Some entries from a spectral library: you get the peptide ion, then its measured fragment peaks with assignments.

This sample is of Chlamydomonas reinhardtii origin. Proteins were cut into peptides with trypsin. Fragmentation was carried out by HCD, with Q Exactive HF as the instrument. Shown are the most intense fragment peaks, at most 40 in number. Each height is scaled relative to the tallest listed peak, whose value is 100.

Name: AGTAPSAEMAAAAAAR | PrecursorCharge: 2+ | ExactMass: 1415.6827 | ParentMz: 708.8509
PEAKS
mz 110.0715 height 21
mz 127.0389 height 14
mz 129.1025 height 9
mz 131.0704 height 11
mz 145.0498 height 40
mz 147.1017 height 87
mz 147.1129 height 10
mz 163.0602 height 21
mz 175.1189 height 15 id y_1
mz 183.0649 height 23
mz 184.1083 height 13
mz 185.0927 height 15 id int. PS
mz 201.0754 height 17
mz 204.1330 height 10
mz 212.1029 height 69 id b_3-H2O
mz 219.0861 height 16
mz 221.1383 height 9
mz 230.1139 height 51 id b_3
mz 238.1183 height 16
mz 255.1226 height 13
mz 255.1452 height 29
mz 267.1073 height 10
mz 273.1304 height 9
mz 273.1564 height 13
mz 283.1400 height 37 id b_4-H2O
mz 291.1429 height 18
mz 309.1558 height 9
mz 326.1443 height 13
mz 347.1706 height 9
mz 385.1710 height 18 id int. PSAE
mz 459.2682 height 12 id y_5
mz 530.3033 height 20 id y_6
mz 558.7762 height 25 id y_12²⁺
mz 601.3455 height 29 id y_7
mz 732.3812 height 33 id y_8
mz 861.4232 height 18 id y_9
mz 932.4556 height 21 id y_10
mz 1019.4835 height 23 id y_11
mz 1020.5034 height 13
mz 1116.5454 height 100 id y_12
Reliability: 99%

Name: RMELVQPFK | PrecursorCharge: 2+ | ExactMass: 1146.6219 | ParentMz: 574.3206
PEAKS
mz 101.0715 height 37 id imm Q
mz 102.0553 height 13 id imm E
mz 104.0530 height 14 id imm M
mz 110.0718 height 21
mz 120.0809 height 37 id imm F
mz 129.1024 height 47 id y_1-H2O
mz 130.0868 height 38 id y_1-NH3
mz 136.0759 height 47
mz 145.0975 height 18
mz 147.1013 height 24
mz 147.1128 height 65 id y_1
mz 155.0818 height 20
mz 159.0915 height 30
mz 169.1334 height 14
mz 175.1190 height 52
mz 215.1388 height 18
mz 217.1341 height 50
mz 230.0769 height 65
mz 245.1291 height 29
mz 262.1508 height 20
mz 263.1393 height 31
mz 274.1192 height 13
mz 294.1806 height 24 id y_2
mz 315.1757 height 19 id b_5²⁺
mz 329.1486 height 22
mz 350.1466 height 14
mz 391.2339 height 70 id y_3
mz 519.2712 height 52
mz 530.2757 height 43 id b_4
mz 592.3160 height 14
mz 618.3414 height 64
mz 629.3444 height 69 id b_5
mz 646.3707 height 19
mz 721.3562 height 30
mz 729.4077 height 41 id a_6
mz 757.4025 height 100 id b_6
mz 804.4230 height 33
mz 820.4240 height 36
mz 891.4427 height 31
mz 978.4748 height 31
Reliability: 99%

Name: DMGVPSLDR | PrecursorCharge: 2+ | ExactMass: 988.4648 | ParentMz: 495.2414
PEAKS
mz 104.0532 height 8 id imm M
mz 110.0715 height 10
mz 112.0871 height 2 id imm R-NH3
mz 120.0809 height 5
mz 129.1023 height 19 id int. GV-CO
mz 136.0760 height 8
mz 147.1128 height 5
mz 153.0656 height 3
mz 157.0972 height 3 id int. GV
mz 158.0923 height 3 id y_1-NH3
mz 166.0615 height 3
mz 167.0814 height 3 id int. PS-H2O
mz 169.1335 height 3 id int. VP-CO
mz 171.0762 height 26
mz 173.1287 height 6
mz 175.1190 height 33 id y_1
mz 185.0921 height 4 id int. PS
mz 197.1290 height 2 id int. VP
mz 219.0797 height 48 id a_2
mz 223.1074 height 13
mz 223.1551 height 3
mz 247.0747 height 54 id b_2
mz 251.1021 height 3
mz 251.1492 height 8
mz 273.1205 height 3 id y_2-NH3
mz 280.1659 height 3
mz 294.1594 height 6 id y_5²⁺
mz 304.0960 height 62 id b_3
mz 310.1763 height 3
mz 375.1697 height 7
mz 413.2030 height 3 id int. PSLD
mz 431.2393 height 3
mz 444.2580 height 3
mz 490.2627 height 6 id y_4
mz 527.2828 height 3
mz 569.3045 height 4 id y_5-H2O
mz 570.2877 height 7 id y_5-NH3
mz 587.3146 height 100 id y_5
mz 742.4622 height 2
mz 743.4043 height 23 id y_7
Reliability: 99%

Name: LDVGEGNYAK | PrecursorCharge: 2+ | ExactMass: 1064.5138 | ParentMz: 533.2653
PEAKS
mz 104.0531 height 10
mz 110.0719 height 5
mz 115.0870 height 7
mz 120.0809 height 15
mz 129.1027 height 8 id y_1-H2O
mz 136.0758 height 5 id imm Y
mz 143.0817 height 8
mz 143.1178 height 4
mz 147.1129 height 6 id y_1
mz 153.0661 height 5
mz 167.0549 height 8
mz 170.0924 height 21
mz 175.1190 height 19
mz 183.1127 height 13
mz 187.1079 height 5
mz 201.1234 height 25 id a_2
mz 218.0960 height 16
mz 218.1499 height 5 id y_2
mz 225.0432 height 10
mz 229.1183 height 30 id b_2
mz 237.1212 height 6
mz 239.0951 height 22
mz 246.0904 height 10
mz 255.1448 height 6
mz 263.1388 height 19
mz 265.1190 height 6
mz 272.1716 height 100
mz 299.0611 height 8
mz 320.1602 height 5
mz 322.1876 height 5
mz 345.1730 height 5
mz 377.1330 height 5
mz 381.2139 height 7 id y_3
mz 552.2782 height 13 id y_5
mz 681.3190 height 5 id y_6
mz 690.2858 height 4
mz 738.3408 height 30 id y_7
mz 821.3252 height 6
mz 837.4101 height 13 id y_8
mz 952.4399 height 10 id y_9
Reliability: 99%

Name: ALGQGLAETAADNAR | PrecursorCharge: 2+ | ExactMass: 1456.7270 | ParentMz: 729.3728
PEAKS
mz 101.0713 height 17 id imm Q
mz 129.1023 height 17
mz 136.0759 height 17
mz 143.1179 height 26 id int. LG-CO
mz 147.1016 height 13
mz 157.1337 height 52 id a_2
mz 171.1135 height 22 id int. LG
mz 175.1191 height 24 id y_1
mz 185.1287 height 52 id b_2
mz 186.0872 height 26 id int. GQ
mz 218.1500 height 10
mz 242.1498 height 18 id b_3
mz 243.1086 height 26 id int. GQG
mz 246.1559 height 10 id y_2
mz 259.1772 height 17
mz 299.1710 height 12 id int. LGQ
mz 311.1707 height 14
mz 314.1447 height 10
mz 328.1973 height 10
mz 360.1999 height 33 id y_3
mz 370.2080 height 10 id b_4
mz 382.2080 height 19
mz 475.2258 height 12 id y_4
mz 478.2664 height 11
mz 546.2599 height 21 id y_5
mz 617.3003 height 24 id y_6
mz 714.3344 height 24
mz 718.3464 height 49 id y_7
mz 829.3769 height 10 id y_8-H2O
mz 847.3906 height 51 id y_8
mz 918.4284 height 100 id y_9
mz 952.4630 height 10
mz 980.4484 height 10
mz 985.5101 height 10
mz 1031.5105 height 25 id y_10
mz 1088.5317 height 56 id y_11
mz 1090.5188 height 10
mz 1144.5330 height 10
mz 1273.6072 height 16 id y_13
mz 1314.6125 height 10
Reliability: 99%